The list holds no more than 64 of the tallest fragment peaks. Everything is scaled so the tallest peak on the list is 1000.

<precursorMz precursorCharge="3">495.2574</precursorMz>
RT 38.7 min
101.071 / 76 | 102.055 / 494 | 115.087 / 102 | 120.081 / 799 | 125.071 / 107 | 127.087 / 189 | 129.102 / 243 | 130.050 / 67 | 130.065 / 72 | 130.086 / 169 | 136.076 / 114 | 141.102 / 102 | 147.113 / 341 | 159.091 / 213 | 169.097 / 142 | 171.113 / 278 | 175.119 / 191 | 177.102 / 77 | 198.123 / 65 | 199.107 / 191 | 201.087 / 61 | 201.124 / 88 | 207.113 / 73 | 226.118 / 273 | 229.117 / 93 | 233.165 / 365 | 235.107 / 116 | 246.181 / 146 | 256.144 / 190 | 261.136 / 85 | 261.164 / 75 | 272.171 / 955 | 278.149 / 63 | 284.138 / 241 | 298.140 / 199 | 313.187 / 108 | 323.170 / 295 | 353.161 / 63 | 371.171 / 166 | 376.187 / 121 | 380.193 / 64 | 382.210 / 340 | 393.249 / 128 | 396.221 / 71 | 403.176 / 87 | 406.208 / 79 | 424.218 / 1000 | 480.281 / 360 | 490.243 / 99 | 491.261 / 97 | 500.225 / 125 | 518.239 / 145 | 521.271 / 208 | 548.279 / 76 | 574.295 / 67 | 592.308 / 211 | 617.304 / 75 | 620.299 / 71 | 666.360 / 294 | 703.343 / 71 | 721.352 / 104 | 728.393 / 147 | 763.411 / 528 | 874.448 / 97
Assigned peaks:
- Imm-Q, 101.071
- Imm-E, 102.055
- Imm-F, 120.081
- y1-H2O, 129.102
- y1-NH3, 130.086
- int(PA-CO), 141.102
- y1, 147.113
- Imm-W, 159.091
- int(PA), 169.097
- a2, 171.113
- int(PQ-CO), 198.123
- b2, 199.107
- int(AE), 201.087
- int(SF-CO), 207.113
- int(PQ), 226.118
- int(SF), 235.107
- y2, 246.181
- int(PW-CO), 256.144
- b3-H2O, 278.149
- int(PW), 284.138
- int(PAE), 298.140
- int(PPQ), 323.170
- int(PWS-H2O), 353.161
- int(PWS), 371.171
- y6 2+, 382.210
- y3, 393.249
- a4, 396.221
- b4-H2O, 406.208
- b4, 424.218
- y4, 480.281
- int(PPQPA), 491.261
- int(PWSF), 518.239
- b5, 521.271
- b6-H2O, 574.295
- b6, 592.308
- int(PWSFV), 617.304
- int(PPQPAE), 620.299
- y5, 666.360
- b7-H2O, 703.343
- b7, 721.352
- y6, 763.411
- y7-H2O, 874.448
Candidate: TPPQPAEPWSFVK - very strong, 99%
Modified residues: none | Molecular formula: C71H102N16O19 | Monoisotopic mass: 1482.7507 Da | Error: -0.2 ppm | Organism: Homo sapiens | Neutral mass: 1482.750 Da

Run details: The specimen is from Homo sapiens. Experimental condition: run type: fraction series; strain: MHCC97H; material: cells; health: hepatocellular carcinoma; method: Q Exactive, data-dependent LC-MS/MS. Peptide fragmentation: HCD.